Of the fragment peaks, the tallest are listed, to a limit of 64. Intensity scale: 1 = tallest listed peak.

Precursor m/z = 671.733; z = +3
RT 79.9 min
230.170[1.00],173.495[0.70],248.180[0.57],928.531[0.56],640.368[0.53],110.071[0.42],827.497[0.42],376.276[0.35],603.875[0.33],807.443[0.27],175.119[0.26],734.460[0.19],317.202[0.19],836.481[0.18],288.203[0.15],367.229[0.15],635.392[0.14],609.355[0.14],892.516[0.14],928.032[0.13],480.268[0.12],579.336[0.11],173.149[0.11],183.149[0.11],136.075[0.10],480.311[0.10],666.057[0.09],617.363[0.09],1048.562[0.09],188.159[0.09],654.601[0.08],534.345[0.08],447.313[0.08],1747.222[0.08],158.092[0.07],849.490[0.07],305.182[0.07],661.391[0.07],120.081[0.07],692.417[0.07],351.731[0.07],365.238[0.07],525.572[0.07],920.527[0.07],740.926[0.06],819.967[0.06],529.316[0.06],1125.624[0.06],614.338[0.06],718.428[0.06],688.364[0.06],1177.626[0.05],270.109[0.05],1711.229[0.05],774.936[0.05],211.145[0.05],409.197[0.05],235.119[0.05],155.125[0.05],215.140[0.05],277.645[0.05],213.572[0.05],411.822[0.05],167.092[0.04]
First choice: [+229.1629]-SYVLDK[+229.1629]DVTSAK[+229.1629]
How sure: 99%
Mods: a TMT 6/10/11-plex tag on the N-terminus, a TMT 6/10/11-plex tag on K6 and a TMT 6/10/11-plex tag on K12; Formula: C82[13C]12H156N17[15N]3O27; Calculated mass: 2012.1762 Da; Explained intensity: 39%; Observed mass: 2012.177 Da; Order not fixed by the main ion series: none
Fragment assignments:
230.170[1.00] (whole tag),173.495[0.70] (unknown),248.180[0.57] (unknown),928.531[0.56] (unknown),640.368[0.53] (b_7++),110.071[0.42] (unknown),827.497[0.42] (unknown),376.276[0.35] (y_1+),603.875[0.33] (y_7++),807.443[0.27] (b_5+),175.119[0.26] (unknown),734.460[0.19] (y_5+),317.202[0.19] (b_1+),836.481[0.18] (unknown),288.203[0.15] (unknown),367.229[0.15] (unknown),635.392[0.14] (y_4+),609.355[0.14] (unknown),892.516[0.14] (unknown),928.032[0.13] (unknown),480.268[0.12] (b_2+),579.336[0.11] (b_3+),173.149[0.11] (unknown),183.149[0.11] (unknown),136.075[0.10] (imm Y),480.311[0.10] (unknown),666.057[0.09] (prec-NH3+++),617.363[0.09] (unknown),1048.562[0.09] (unknown),188.159[0.09] (unknown),654.601[0.08] (unknown),534.345[0.08] (y_3+),447.313[0.08] (y_2+),1747.222[0.08] (unknown),158.092[0.07] (unknown),849.490[0.07] (y_6+),305.182[0.07] (unknown),661.391[0.07] (y_8++),120.081[0.07] (unknown),692.417[0.07] (b_4+),351.731[0.07] (unknown),365.238[0.07] (unknown),525.572[0.07] (unknown),920.527[0.07] (unknown),740.926[0.06] (unknown),819.967[0.06] (unknown),529.316[0.06] (unknown),1125.624[0.06] (unknown),614.338[0.06] (unknown),718.428[0.06] (unknown),688.364[0.06] (unknown),1177.626[0.05] (unknown),270.109[0.05] (unknown),1711.229[0.05] (unknown),774.936[0.05] (b_10-H2O++),211.145[0.05] (unknown),409.197[0.05] (unknown),235.119[0.05] (unknown),155.125[0.05] (unknown),215.140[0.05] (unknown),277.645[0.05] (unknown),213.572[0.05] (unknown),411.822[0.05] (unknown),167.092[0.04] (unknown)

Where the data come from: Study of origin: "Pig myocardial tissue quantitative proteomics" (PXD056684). Sample: Sus scrofa domesticus. Sample conditions: strain: Large White; material: myocardial tissue. The enzyme used for digestion was trypsin. Run on Orbitrap Fusion, fragmented with HCD.